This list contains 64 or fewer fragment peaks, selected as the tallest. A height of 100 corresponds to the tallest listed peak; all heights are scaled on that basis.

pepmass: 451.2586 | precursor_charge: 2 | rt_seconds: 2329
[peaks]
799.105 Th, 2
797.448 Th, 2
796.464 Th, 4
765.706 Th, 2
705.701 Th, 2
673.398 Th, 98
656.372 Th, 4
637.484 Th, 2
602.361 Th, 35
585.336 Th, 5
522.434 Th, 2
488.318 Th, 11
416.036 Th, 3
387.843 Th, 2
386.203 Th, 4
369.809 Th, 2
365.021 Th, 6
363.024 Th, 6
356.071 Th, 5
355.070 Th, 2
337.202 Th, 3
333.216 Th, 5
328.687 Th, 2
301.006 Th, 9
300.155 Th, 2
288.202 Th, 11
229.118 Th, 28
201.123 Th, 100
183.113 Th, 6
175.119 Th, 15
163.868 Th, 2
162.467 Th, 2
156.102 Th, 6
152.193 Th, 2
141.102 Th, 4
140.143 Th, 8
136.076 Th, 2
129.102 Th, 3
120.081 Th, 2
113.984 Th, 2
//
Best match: DLANK(lac)LR (0.75)
Interpreted peaks:
y1	175.119
a2	201.123
b2	229.118
y2	288.202
b3	300.155
y5-NH3²⁺	328.687
y5²⁺	337.202
ANK(lac) internal	386.203
y3	488.318
y4-NH3	585.336
y4	602.361
y5-NH3	656.372
y5	673.398

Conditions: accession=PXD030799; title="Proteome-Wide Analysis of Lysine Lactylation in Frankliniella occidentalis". Species sampled: Frankliniella sp. BIOUG14947-G11. Conditions of this sample: material: whole insect; extract: anti-lactyllysine immunoaffinity enrichment. Digestion was done with trypsin. Peptides were fragmented with HCD and the spectra were recorded on Q Exactive HF.